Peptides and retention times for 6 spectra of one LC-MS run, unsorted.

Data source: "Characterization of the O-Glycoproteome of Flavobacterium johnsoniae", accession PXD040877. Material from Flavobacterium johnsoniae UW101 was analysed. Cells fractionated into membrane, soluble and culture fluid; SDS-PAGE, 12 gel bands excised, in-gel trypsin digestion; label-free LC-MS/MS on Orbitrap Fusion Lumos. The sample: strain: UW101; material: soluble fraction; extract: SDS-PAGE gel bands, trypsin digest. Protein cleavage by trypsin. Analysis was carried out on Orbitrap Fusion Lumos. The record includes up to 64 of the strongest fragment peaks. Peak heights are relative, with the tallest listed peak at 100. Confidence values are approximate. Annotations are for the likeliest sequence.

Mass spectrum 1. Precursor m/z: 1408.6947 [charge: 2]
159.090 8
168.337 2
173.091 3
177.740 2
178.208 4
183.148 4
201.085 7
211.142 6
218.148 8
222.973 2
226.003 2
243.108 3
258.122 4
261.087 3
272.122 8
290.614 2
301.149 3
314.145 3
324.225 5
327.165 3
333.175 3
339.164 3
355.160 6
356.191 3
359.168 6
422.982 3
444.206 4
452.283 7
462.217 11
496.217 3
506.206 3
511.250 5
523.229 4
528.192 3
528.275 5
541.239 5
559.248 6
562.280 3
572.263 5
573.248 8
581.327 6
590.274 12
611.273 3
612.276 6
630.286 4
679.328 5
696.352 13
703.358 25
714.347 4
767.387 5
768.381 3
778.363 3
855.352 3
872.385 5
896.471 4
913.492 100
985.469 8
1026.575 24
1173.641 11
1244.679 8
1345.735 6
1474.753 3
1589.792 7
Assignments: W immonium (159.090), a2 (173.091), internal-LP-CO (183.148), b2 (201.085), internal-LP (211.142), y2 (218.148), internal-QN (243.108), internal-AW (258.122), b3 (272.122), internal-TAQ (301.149), internal-AQN (314.145), internal-LPI (324.225), y3 (333.175), internal-QNI (356.191), internal-AWT (359.168), y4-H2O (444.206), internal-PILQ (452.283), y4 (462.217), b5-H2O (541.239), b5 (559.248), y5-H2O (572.263), y5-NH3 (573.248), internal-PILQE (581.327), y5 (590.274), b6-H2O (612.276), b6 (630.286), internal-PILQED (696.352), y6 (703.358), b8-NH3 (855.352), b8 (872.385), y8-NH3 (896.471), y8 (913.492), b9 (985.469), y9 (1026.575), y10 (1173.641), y11 (1244.679), y12 (1345.735), y14 (1589.792)
Assignment: AEAWTAQNILEDETAFLPILQEDAK (0.99)
RT: 50.6 min

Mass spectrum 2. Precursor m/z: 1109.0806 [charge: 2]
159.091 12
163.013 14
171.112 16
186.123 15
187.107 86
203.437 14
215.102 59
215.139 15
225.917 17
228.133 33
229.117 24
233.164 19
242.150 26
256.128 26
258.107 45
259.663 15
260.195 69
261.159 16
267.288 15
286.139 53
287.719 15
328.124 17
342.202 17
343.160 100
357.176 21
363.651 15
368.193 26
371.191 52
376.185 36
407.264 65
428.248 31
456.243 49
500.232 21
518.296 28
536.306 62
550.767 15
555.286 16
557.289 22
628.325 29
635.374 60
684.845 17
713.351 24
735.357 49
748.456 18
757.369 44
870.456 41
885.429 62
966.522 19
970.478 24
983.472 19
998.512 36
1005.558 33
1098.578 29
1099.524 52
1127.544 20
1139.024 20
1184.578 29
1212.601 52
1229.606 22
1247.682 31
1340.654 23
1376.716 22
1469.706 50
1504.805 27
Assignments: internal-VA (171.112), a2 (187.107), b2 (215.102), internal-VAG (228.133), internal-VE (229.117), internal-FL-CO (233.164), internal-IQ (242.150), internal-QE (258.107), y2 (260.195), internal-FL (261.159), b3 (286.139), internal-EIV (342.202), b4 (343.160), internal-GLEG (357.176), internal-EIQ (371.191), internal-VEF (376.185), y3 (407.264), a5 (428.248), b5 (456.243), internal-EEIQ (500.232), y4-H2O (518.296), y4 (536.306), y5 (635.374), b8 (713.351), b14^2 (735.357), y6 (748.456), y17^2 (966.522), b10 (970.478), y8 (1005.558), b11 (1099.524), b12 (1212.601), y10 (1247.682), b13 (1340.654), y11 (1376.716), b14 (1469.706)
Assignment: DVAGLEGAKEEIQEIVEFLK (0.99)
RT: 51.5 min

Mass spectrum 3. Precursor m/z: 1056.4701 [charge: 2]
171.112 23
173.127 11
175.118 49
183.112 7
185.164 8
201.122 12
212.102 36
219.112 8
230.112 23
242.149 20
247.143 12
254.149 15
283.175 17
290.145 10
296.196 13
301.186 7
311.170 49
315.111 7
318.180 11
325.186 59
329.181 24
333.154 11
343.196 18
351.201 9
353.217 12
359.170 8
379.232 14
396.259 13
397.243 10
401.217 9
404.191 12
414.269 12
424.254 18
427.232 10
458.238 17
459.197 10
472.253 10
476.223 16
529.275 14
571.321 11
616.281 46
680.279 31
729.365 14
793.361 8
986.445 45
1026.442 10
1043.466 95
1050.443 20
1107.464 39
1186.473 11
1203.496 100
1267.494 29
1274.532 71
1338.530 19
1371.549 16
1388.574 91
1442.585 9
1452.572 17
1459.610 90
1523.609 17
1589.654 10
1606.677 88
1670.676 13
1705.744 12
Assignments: b2 (171.112), y1 (175.118), internal-GAT-H2O (212.102), internal-GAT (230.112), b3 (242.149), y2 (290.145), internal-C[Carbamidomethyl]GP (315.111), internal-VFA (318.180), b4-H2O (325.186), internal-GATV (329.181), internal-FAN (333.154), b4 (343.196), internal-FANA (404.191), b5-H2O (424.254), y3-NH3 (459.197), y3 (476.223), b6-H2O (571.321), y5-CH4SO (616.281), y5 (680.279), y6-CH4SO (729.365), y6 (793.361), y8-CH4SO (986.445), y9-CH4SO (1043.466), y8 (1050.443), y9 (1107.464), y10-CH4SO (1203.496), y10 (1267.494), y11-CH4SO (1274.532), y11 (1338.530), y12-CH4SO (1388.574), y12 (1452.572), y13-CH4SO (1459.610), y13 (1523.609), y14-CH4SO (1606.677), y14 (1670.676), y15-CH4SO (1705.744)
Assignment: IGATVFANAC[Carbamidomethyl]GPC[Carbamidomethyl]IGM[Oxidation]WDR (0.99)
RT: 38.1 min

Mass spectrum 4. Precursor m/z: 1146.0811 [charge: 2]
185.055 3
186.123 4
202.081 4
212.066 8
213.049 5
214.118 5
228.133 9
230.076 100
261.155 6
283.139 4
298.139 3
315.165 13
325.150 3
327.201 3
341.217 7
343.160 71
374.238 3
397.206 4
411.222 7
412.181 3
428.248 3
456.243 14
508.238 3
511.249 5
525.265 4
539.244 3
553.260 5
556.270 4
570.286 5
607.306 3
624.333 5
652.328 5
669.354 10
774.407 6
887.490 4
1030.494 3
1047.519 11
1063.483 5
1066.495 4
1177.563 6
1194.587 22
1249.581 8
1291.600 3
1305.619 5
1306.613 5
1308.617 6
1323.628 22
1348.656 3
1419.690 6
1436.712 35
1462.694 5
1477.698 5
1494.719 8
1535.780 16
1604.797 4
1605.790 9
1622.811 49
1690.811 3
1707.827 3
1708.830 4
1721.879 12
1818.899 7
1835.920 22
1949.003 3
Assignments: internal-NV-CO (186.123), a2 (202.081), b2-H2O (212.066), b2-NH3 (213.049), internal-NV (214.118), internal-NL (228.133), b2 (230.076), y2 (261.155), a3 (315.165), b3-H2O (325.150), internal-INV (327.201), internal-NLI (341.217), b3 (343.160), y3 (374.238), a4 (428.248), b4 (456.243), b5-NH3 (553.260), b5 (570.286), b6-NH3 (652.328), b6 (669.354), y6 (774.407), y7 (887.490), y8-NH3 (1030.494), y8 (1047.519), y9-NH3 (1177.563), y9 (1194.587), y10-H2O (1305.619), y10-NH3 (1306.613), y10 (1323.628), y11-NH3 (1419.690), y11 (1436.712), y12 (1535.780), y13-H2O (1604.797), y13-NH3 (1605.790), y13 (1622.811), y14 (1721.879), y15-NH3 (1818.899), y15 (1835.920), y16 (1949.003)
Assignment: DNLINVSVLEFC[Carbamidomethyl]IREDLNK (0.99)
RT: 45.0 min

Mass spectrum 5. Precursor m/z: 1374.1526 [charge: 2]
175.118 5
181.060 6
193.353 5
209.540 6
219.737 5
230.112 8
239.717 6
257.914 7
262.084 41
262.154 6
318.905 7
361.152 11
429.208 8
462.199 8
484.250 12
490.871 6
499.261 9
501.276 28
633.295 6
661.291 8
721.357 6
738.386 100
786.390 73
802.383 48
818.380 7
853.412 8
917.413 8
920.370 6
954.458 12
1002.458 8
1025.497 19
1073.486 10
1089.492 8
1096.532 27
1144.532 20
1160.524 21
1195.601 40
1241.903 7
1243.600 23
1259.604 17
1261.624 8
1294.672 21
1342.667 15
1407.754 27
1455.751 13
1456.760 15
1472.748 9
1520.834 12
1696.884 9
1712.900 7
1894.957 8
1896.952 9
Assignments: y1 (175.118), internal-TGA (230.112), b2 (262.084), b3 (361.152), b4 (462.199), y4-NH3 (484.250), y4 (501.276), a7 (633.295), b7 (661.291), y7 (786.390), y9 (1002.458), y10 (1073.486), y11 (1144.532), y12 (1243.600), y13 (1342.667), y14 (1455.751), y14 iso1 (1456.760), y17 (1696.884), y19-CH4SO (1894.957)
Assignment: NM[Oxidation]VTGAAQM[Oxidation]DGAILVVAATDGPMPQTR (0.99)
RT: 58.1 min

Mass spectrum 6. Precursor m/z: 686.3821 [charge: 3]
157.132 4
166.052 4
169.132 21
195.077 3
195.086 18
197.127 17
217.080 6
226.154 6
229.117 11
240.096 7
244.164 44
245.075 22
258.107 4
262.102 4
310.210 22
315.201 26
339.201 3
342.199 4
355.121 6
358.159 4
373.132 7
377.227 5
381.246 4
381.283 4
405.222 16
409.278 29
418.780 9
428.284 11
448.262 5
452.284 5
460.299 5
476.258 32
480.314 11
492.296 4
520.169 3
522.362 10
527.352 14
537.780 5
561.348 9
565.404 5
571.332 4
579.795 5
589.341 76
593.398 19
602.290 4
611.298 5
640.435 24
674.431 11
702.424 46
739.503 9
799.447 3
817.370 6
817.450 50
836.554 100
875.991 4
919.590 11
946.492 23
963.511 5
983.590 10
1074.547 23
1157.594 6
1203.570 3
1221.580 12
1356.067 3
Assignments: internal-PV-CO (169.132), b2 (195.086), internal-PV (197.127), internal-DE-CO (217.080), y2-H2O (226.154), internal-ID (229.117), internal-EQ-H2O (240.096), y2 (244.164), internal-DE (245.075), internal-EQ (258.107), internal-PVI (310.210), y3 (315.201), internal-GPIA (339.201), internal-LID (342.199), internal-DEQ-H2O (355.121), internal-IDE (358.159), internal-DEQ (373.132), a4 (377.227), internal-VIAP (381.246), b4 (405.222), internal-PVIV (409.278), y8^2 (418.780), y4 (428.284), a5 (448.262), y9-CH4SO^2 (460.299), b5 (476.258), y9^2 (492.296), internal-DEQM[Oxidation] (520.169), internal-PVIVI (522.362), y5 (527.352), b10^2 (537.780), a6 (561.348), b6-H2O (571.332), b6 (589.341), internal-PVIVIA (593.398), b11-H2O^2 (602.290), b11^2 (611.298), y6 (640.435), a7 (674.431), b7 (702.424), y7 (739.503), b8-H2O (799.447), b8 (817.450), y8 (836.554), y9-CH4SO (919.590), b9 (946.492), y9 (983.590), b10 (1074.547), b11-CH4SO (1157.594), b11-H2O (1203.570), b11 (1221.580)
Assignment: HGPIALIDEQM[Oxidation]PVIVIAPK (0.99)
RT: 37.5 min